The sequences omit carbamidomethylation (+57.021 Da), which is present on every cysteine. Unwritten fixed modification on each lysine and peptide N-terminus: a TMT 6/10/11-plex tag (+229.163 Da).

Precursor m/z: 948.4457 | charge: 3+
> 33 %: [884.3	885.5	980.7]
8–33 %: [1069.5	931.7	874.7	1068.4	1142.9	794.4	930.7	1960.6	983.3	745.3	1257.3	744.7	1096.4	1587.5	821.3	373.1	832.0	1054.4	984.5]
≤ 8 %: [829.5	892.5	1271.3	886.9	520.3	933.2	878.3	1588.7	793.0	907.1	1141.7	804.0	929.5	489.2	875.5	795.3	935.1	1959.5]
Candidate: YCVGDEVSM(+31.99)ADVCLVPQVANAER
ID confidence: 35%
Matched peaks: 489.2: y4, 744.7: b11++, 794.4: b12++, 874.7: b13++, 884.3: y8, 930.7: b14++, 980.7: b15++, 983.3: y9, 984.5: y9 isotope, 1068.4: y19++, 1096.4: y10 or y20++, 1142.9: b18++, 1587.5: b12, 1588.7: b12 isotope, 1959.5: b15

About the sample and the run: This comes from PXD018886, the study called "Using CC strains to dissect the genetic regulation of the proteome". The sample was taken from Mus musculus. Sample details: material: liver; strain: Collaborative Cross inbred strains (mixed); mixed: 10 Collaborative Cross mice of both sexes plus pooled reference channel. Proteolytic enzyme: trypsin. Fragmentation by CID; spectra measured on Orbitrap Fusion Lumos. Fragment m/z values are accurate only to about 0.5.